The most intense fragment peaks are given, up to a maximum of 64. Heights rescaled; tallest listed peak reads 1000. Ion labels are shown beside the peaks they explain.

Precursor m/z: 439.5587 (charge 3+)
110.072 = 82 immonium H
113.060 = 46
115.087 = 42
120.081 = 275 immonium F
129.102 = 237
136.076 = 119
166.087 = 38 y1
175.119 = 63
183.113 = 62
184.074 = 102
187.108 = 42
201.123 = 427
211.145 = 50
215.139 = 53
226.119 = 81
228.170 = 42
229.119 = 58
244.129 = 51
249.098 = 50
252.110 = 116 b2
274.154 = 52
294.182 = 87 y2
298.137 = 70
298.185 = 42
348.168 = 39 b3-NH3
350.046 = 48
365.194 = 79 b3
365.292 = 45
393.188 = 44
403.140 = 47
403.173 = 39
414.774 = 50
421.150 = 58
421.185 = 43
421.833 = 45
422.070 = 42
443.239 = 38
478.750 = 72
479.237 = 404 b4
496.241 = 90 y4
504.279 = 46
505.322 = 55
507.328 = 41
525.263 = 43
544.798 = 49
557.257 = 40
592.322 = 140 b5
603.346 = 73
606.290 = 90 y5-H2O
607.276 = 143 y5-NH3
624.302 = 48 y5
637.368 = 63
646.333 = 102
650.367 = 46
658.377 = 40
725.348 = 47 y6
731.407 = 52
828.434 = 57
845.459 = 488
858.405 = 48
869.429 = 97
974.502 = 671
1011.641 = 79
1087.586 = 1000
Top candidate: NHINITQSDKF
Conf.: confident
Modifications: none
Formula: C57H89N17O19
Calculated mass: 1315.6521 Da
Precursor mass error: +1.7 ppm
Intensity explained: 24%
Bonds covered: 8 of 10
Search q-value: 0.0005
Source protein: DDB1- and CUL4-associated factor 6 (DCAF6, Q58WW2)
Species: Homo sapiens
Precursor neutral mass: 1315.654 Da

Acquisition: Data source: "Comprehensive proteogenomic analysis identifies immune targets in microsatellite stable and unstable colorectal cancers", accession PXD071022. The biological source of the sample is Homo sapiens. Conditions of this sample: material: primary tumor tissue (colon); clinical group: colorectal adenocarcinoma; extract: HLA class I peptides (W6/32 immunoprecipitation). There was no protease digestion in this experiment. Measurements were performed with Orbitrap Ascend as the instrument.